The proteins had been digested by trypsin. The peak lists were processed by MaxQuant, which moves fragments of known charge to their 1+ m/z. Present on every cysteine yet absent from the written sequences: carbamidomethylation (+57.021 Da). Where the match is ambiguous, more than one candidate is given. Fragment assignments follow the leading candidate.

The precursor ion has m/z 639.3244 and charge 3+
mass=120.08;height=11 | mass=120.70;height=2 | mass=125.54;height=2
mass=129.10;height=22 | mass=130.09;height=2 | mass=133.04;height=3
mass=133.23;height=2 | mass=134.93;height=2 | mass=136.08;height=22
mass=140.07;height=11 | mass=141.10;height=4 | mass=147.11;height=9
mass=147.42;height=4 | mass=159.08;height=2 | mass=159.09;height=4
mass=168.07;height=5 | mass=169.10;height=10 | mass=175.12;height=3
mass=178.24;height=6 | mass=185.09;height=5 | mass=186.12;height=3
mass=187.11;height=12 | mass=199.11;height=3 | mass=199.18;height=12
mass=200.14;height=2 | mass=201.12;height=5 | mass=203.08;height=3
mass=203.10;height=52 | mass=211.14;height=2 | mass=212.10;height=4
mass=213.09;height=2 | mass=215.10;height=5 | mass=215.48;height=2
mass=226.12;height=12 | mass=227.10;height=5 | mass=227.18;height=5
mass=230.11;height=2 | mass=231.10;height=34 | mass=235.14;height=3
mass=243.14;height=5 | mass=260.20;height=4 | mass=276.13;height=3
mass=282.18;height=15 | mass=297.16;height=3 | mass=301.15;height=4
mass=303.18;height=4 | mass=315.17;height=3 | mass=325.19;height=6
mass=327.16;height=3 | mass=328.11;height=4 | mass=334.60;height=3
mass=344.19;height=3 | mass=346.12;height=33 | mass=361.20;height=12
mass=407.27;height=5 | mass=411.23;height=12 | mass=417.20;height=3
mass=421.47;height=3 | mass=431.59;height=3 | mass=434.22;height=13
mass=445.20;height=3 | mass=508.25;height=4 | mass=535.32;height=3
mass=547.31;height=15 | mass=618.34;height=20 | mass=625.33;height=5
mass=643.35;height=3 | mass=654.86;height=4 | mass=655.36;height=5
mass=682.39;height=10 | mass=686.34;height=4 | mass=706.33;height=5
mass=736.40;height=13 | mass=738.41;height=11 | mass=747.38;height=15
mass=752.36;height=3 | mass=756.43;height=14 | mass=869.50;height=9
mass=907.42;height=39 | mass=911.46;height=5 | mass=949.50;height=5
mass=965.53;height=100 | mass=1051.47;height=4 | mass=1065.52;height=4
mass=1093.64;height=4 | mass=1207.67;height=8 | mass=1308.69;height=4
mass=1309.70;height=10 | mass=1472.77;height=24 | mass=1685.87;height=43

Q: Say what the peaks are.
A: 120.08 (F immonium), 129.10 (y1-H2O), 130.09 (y1-NH3), 136.08 (Y immonium), 147.11 (y1), 159.09 (W immonium), 187.11 (DV-CO internal), 203.10 (a2), 213.09 (b2-H2O), 215.10 (DV internal), 231.10 (b2), 260.20 (y2), 276.13 (FQ internal), 328.11 (b3-H2O), 344.19 (TNK internal), 346.12 (b3), 407.27 (y3), 535.32 (y4), 547.31 (y8(2+)), 654.86 (y10(2+)), 682.39 (y5), 706.33 (PWFQF internal), 736.40 (y11(2+)), 965.53 (y7), 1207.67 (y9), 1685.87 (y13)

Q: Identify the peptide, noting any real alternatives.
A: TEDVYTNKPWFQFLK (confident, 99%)

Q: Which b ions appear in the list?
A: b2 and b3.

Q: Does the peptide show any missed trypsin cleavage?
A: It has none.